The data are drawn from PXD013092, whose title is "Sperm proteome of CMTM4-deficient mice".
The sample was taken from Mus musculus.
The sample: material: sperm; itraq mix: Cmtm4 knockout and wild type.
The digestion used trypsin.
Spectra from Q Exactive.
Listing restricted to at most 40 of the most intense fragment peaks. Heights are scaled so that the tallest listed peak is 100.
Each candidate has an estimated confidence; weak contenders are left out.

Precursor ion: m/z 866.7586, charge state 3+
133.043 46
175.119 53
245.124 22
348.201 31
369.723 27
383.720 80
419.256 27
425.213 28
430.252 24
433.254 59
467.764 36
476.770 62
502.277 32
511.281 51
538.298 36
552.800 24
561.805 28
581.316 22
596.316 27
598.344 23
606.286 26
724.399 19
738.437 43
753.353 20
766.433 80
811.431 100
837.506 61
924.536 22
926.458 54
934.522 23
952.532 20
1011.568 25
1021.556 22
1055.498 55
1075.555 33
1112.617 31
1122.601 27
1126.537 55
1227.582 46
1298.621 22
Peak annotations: 175.12 y1 +R; 425.21 y3 +YS; 538.30 y4 +L; 724.40 y6 +SV; 811.43 y7 +S; 926.46 y8 +D; 1055.50 y9 +E; 1126.54 y10 +A; 1227.58 y11 +T; 1298.62 y12 +A; 430.25 b2 +(+144.10)-ER; 598.34 b4 +PA; 348.20 b5 2+ +P; 766.43 b6 +A; 383.72 b6 2+; 433.25 b7 2+ +V; 952.53 b8 +S; 476.77 b8 2+; 245.12 y2-NH3; 581.32 b4-NH3; 934.52 b8-H2O; 467.76 b8-H2O 2+; 1021.56 b9-H2O; 511.28 b9-H2O 2+; 1122.60 b10-H2O; 561.81 b10-H2O 2+; 738.44 a6; 924.54 a8; 133.04 immonium C(cam)
Shortlist: {"(+144.10)-ERPAPAVSSTC(+57.02)ATAEDSSVLYSR": 0.99}
Modifications: an iTRAQ 4-plex tag on the N-terminus and carbamidomethylation on C11
Precursor error: +1.0 ppm
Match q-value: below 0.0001
Taxon: Mus musculus
Observed mass: 2597.254 Da
Stretches of unproven order: E1-R2, P3-A4, S9-C11, S18-V19, Y21-S22